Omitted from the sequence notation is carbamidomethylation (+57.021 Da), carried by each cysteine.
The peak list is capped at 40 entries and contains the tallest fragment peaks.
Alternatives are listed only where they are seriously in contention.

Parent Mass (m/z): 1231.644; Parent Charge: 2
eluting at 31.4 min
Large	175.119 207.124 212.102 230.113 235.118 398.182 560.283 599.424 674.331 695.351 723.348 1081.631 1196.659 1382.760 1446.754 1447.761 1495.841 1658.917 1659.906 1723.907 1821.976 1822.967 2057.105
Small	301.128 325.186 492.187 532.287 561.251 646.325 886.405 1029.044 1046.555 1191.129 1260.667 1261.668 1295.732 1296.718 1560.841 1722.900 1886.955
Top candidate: QTIPHYYLSVDVNM(ox)GEVLLVR [90%]
Chemical formula: C111H176N28O33S
Theoretical neutral mass: 2461.2675 Da
Matched intensity: 66%
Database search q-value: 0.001
Taxon: Mus musculus
Precursor neutral mass: 2461.273 Da
Order taken from the database: Q1-T2, I3-Y6, Y7-L8, S9-V10, D11-V12, N13-E16, V17-V20
Peak identities:
- y(15)-CH4SO+ iso1, 1659.906
- y(13)-CH4SO+, 1382.760
- y(10)-CH4SO+, 1081.631
- y(15)-CH4SO+, 1658.917
- y(14)-CH4SO+, 1495.841
- y(16)-CH4SO+ iso1, 1822.967
- b(5)-NH3+, 560.283
- internal PHY, 398.182
- y(11)-CH4SO+, 1196.659
- y(1)+, 175.119
- b(2)-H2O+, 212.102
- b(2)+, 230.113
- y(16)-CH4SO+, 1821.976
- b(6)-NH3+, 723.348
- internal PHYYL, 674.331
- y(5)+, 599.424
- y(13)+ iso1, 1447.761
- y(13)+, 1446.754
- y(15)+ iso1, 1723.907
- b(3)-H2O+, 325.186
- b(7)-NH3+, 886.405
- y(12)-CH4SO+, 1295.732
- y(15)+, 1722.900
- y(11)+ iso1, 1261.668
- y(11)+, 1260.667
- y(9)+, 1046.555

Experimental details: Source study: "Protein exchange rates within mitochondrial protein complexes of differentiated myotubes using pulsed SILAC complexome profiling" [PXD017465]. Sample species: Mus musculus. Differentiated mouse C2C12 myotubes were pulse-labelled with heavy SILAC amino acids for 6 or 7 hours. Mitochondrial complexes were separated by blue native PAGE and the gel was cut into 48 slices, to measure protein exchange rates within mitochondrial complexes. The sample: strain: C2C12; material: differentiated myotubes, mitochondrial fraction; treatment: pulsed SILAC heavy arginine and lysine; time: 7 hours labelling. enzyme=trypsin. Instrument: Q Exactive; fragmentation: HCD.